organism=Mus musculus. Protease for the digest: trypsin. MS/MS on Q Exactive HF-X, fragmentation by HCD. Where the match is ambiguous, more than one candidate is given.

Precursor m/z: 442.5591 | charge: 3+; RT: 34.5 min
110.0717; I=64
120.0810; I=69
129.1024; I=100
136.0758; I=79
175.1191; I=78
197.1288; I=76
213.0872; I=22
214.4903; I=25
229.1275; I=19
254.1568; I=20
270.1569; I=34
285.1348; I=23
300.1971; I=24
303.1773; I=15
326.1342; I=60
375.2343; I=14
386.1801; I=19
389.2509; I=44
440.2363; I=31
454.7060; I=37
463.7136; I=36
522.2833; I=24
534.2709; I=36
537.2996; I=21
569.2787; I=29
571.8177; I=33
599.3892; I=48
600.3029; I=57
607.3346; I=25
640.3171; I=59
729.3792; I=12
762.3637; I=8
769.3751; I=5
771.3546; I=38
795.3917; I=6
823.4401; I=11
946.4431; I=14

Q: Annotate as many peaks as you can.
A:
175.12,y1
303.18,y2
440.24,y3
569.28,y4
640.32,y5
771.35,y6
386.18,y6^2
537.30,b5-18
110.07,H immonium

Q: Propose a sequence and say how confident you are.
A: QLEALMAEHQR
Certainty: almost certain
Also possible: none in contention

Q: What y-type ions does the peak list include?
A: y1, y2, y3, y4, y5 and y6.